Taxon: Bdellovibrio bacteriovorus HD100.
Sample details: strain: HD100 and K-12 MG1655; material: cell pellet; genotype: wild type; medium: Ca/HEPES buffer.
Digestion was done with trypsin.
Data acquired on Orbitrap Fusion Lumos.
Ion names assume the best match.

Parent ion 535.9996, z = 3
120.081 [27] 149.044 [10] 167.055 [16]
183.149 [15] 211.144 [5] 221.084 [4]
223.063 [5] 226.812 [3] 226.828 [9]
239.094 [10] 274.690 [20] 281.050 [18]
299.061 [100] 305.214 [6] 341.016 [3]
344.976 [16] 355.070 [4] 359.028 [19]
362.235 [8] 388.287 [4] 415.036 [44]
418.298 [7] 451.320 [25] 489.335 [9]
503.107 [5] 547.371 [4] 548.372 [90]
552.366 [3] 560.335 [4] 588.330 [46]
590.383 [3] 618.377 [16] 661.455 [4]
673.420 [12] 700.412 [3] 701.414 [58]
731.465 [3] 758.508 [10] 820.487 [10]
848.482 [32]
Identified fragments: y2 (548.37); b4 (701.41); b3 (588.33); b5 (848.48); immonium F (120.08); y1 (451.32); y2^2 (274.69); int. PL-CO (183.15); a4 (673.42); a5 (820.49); y4 (758.51); b1 (362.24); intact tag (305.21); int. PL (211.14); y3 (661.46); a3 (560.34)
Peptide: [+304.2071]-GPELFPLPK[+304.2071], probability 0.99
Elemental formula: C65[13C]14H126N12[15N]4O18
Cleavages seen: 7 of 8
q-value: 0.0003
Protein: Pentapeptide repeat-containing protein (Bd2873, Q6MJA8)
Position in protein: 24-32
Protein's organism: Bdellovibrio bacteriovorus
Stretches of unproven order: P2-E3